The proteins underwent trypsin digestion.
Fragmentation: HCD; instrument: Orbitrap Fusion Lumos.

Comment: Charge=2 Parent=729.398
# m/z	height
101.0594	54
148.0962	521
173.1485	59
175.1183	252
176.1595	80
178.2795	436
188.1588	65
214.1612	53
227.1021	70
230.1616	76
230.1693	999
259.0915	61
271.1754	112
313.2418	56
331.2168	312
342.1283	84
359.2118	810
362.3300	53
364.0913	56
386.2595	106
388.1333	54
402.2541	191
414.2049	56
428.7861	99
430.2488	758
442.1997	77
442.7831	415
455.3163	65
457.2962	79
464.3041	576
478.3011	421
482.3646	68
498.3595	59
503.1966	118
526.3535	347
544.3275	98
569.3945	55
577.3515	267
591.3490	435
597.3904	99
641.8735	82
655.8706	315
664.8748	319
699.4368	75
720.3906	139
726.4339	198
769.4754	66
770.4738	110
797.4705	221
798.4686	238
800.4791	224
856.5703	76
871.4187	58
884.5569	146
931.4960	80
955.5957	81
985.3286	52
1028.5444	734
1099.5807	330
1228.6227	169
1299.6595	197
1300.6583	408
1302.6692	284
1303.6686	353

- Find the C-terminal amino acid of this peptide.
  Glutamate, written E.

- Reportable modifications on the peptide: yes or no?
  Yes - a TMT 6/10/11-plex tag on the N-terminus and a TMT 6/10/11-plex tag on K4.

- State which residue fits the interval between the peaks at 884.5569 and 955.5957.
  Between the peaks lies a gap of 71.0388, matching alanine (A), for which the residue mass is 71.0371.

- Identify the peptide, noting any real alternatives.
  [TMT6plex]-EAPK[TMT6plex]APEEE [secure, 99%]

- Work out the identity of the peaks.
  cleaved tag (230.1693), y2-H2O (259.0915), a1 (331.2168), b1 (359.2118), y3-H2O (388.1333), a2 (402.2541), b2 (430.2488), b4^2 (442.7831), b5^2 (478.3011), y4 (503.1966), int APK[TMT6plex] (526.3535), b7^2 (591.3490), int APK[TMT6plex]A (597.3904), b8^2 (655.8706), p-H2O^2 (720.3906), b4 (884.5569), y6 (931.4960), b5 (955.5957), y7 (1028.5444), y8 (1099.5807)

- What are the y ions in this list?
  y4, y6, y7 and y8.

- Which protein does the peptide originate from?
  C4a anaphylatoxin (LOC481722, A0A8P0PB17, Canis lupus), residues 1608 to 1616; number of other genes with the same peptide: 1.

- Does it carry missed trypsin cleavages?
  missed=1; after K4.

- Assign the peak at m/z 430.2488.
  The peak at m/z 430.2488 comes from b2, that is, the first 2 residues (EA), charge 1+.